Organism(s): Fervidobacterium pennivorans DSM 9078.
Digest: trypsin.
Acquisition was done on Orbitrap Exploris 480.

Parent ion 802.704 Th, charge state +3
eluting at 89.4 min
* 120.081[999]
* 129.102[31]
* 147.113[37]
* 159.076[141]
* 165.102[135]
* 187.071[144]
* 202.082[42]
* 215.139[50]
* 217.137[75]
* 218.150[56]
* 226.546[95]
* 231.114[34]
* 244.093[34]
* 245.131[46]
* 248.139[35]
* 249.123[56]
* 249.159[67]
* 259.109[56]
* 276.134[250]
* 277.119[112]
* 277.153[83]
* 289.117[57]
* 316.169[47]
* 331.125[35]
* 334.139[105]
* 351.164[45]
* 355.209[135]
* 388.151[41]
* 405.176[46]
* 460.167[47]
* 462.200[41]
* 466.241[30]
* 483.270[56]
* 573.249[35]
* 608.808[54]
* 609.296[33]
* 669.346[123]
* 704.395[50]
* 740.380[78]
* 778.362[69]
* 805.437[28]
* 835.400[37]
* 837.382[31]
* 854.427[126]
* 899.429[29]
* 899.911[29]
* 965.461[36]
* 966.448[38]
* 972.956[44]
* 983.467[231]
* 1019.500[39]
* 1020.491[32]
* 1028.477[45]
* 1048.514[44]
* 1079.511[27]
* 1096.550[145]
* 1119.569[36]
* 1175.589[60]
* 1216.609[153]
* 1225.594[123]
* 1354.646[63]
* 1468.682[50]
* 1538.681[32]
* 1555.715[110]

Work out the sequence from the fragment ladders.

Precursor: m/z 802.704; charge: 3+; neutral mass: 2405.090 Da.

Here is the y series, read from the C-terminus and starting from water plus a proton (19.018):
y1 147.113: +128.095 = K
y2 218.150: +71.037 = A
y3 355.209: +137.059 = H
y4 483.270: +128.061 = Q
y5 669.346: +186.076 = W
y6 740.380: +71.034 = A
y7 854.427: +114.047 = N
y8 983.467: +129.040 = E
y9 1096.550: +113.083 = L/I
y10 1225.594: +129.044 = E
y11 1354.646: +129.052 = E
y12 1468.682: +114.036 = N
y13 1555.715: +87.033 = S
Last y -> MH+ (whole peptide): 850.38 = residues left unassigned

b ions, from the N-terminus, starting at a proton (1.007):
b? 187.071: +186.064 = maybe W, or A + D, or E + G; order not shown
b? 334.139: +147.068 = F
b? 462.200: +128.061 = Q

The complement of y 1555.715 lies 389.19 from b 462.200: residues left unassigned

Putting the steps together: <gap 186.064>FQ<gap 389.19>SNEELENAWQHAK. This is not a full sequence. Each L may be isoleucine.

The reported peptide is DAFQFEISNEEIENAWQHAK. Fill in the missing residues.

186.064: DA, 186.064 by calculation
389.19: FEI, 389.195 by calculation
Total: 2405.092 Da calculated, 2405.090 Da from the precursor.

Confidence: confident
Ion assignments: y1 (147.113), y2 (218.150), y3 (355.209), y4 (483.270), y5 (669.346), y6 (740.380), y7 (854.427), y8 (983.467), y9 (1096.550), y10 (1225.594), y11 (1354.646), y12 (1468.682), y13 (1555.715), y13++ (778.362), y15++ (899.429), y16++ (972.956), b2 (187.071), b3 (334.139), b4 (462.200), y1-H2O (129.102), y4-NH3 (466.241), y8-H2O (965.461), y8-NH3 (966.448), y13-NH3 (1538.681), y17-NH3++ (1028.477), a2 (159.076), internal-SN (202.082), internal-NE (244.093), internal-FQ-CO (248.139), internal-FE-CO (249.123), internal-FE-H2O (259.109), internal-FQ (276.134), internal-FE (277.119), internal-SNE (331.125), internal-QFE (405.176), internal-SNEE (460.167), imm(F) (120.081)